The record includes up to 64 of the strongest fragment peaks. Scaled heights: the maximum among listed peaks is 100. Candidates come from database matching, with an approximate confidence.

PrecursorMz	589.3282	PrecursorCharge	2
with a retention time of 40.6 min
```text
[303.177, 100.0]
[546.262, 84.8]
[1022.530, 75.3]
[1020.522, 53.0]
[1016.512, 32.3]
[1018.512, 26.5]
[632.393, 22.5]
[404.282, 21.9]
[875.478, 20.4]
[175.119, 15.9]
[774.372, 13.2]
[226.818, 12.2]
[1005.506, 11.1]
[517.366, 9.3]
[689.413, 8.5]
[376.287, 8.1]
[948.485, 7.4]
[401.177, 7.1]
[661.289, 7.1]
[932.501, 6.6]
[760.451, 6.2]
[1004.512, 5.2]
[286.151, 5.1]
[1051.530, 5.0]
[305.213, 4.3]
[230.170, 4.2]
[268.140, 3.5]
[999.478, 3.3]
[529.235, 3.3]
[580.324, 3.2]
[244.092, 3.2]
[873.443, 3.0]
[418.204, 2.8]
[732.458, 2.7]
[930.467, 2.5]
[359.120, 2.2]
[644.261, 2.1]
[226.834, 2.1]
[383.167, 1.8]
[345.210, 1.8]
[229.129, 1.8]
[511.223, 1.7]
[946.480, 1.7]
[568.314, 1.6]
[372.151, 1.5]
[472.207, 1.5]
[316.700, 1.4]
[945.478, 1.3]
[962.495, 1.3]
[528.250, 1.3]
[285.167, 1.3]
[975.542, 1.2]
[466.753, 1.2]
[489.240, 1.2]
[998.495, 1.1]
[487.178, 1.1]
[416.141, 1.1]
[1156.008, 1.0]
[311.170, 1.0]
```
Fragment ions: y1 175.119, y3 303.177, y4 418.204, y5 489.240, y6 546.262, y7 661.289, y8 774.372, b1 404.282, b2 517.366, b3 632.393, b4 689.413, b5 760.451, b6 875.478, b7 932.501, y2-NH3 229.129, y3-H2O 285.167, y3-NH3 286.151, y4-NH3 401.177, y6-H2O 528.250, y6-NH3 529.235, y7-NH3 644.261, a1 376.287, a5 732.458, p-H2O++ 580.324, int(DGA) 244.092, int(DGAD) 359.120, intact tag 305.213
Matches:
#1 [TMTpro]-VIDGADGAR (high, 99%)
Molecular formula: C43[13C]7H85N13[15N]2O17
Calculated mass: 1176.6423 Da
Cleavages seen: 8 of 8
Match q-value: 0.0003

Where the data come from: Digestion: trypsin. The mass spectrometer used for acquisition was Orbitrap Fusion Lumos.